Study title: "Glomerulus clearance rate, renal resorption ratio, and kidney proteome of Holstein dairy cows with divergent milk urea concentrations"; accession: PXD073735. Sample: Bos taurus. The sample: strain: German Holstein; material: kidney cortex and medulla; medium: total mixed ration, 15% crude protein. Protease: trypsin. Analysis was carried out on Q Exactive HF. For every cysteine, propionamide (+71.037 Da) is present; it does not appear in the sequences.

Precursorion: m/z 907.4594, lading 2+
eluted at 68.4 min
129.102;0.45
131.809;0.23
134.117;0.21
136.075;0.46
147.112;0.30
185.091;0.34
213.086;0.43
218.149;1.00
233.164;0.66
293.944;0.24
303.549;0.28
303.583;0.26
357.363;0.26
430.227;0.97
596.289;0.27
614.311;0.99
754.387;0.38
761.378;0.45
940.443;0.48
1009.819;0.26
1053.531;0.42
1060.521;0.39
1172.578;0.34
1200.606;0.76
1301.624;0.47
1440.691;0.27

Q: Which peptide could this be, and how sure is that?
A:
* FLLDHQGELFPSPDAK (confident)

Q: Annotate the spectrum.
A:
- 129.102: y1-H2O
- 147.112: y1
- 185.091: PS internal
- 213.086: PD internal
- 218.149: y2
- 233.164: a2
- 430.227: y4
- 614.311: y6
- 754.387: b6
- 761.378: y7
- 940.443: b8
- 1053.531: b9
- 1060.521: y10
- 1200.606: b10
- 1440.691: y13

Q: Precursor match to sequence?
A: The calculated m/z is 907.4596, so the error is -0.2 ppm.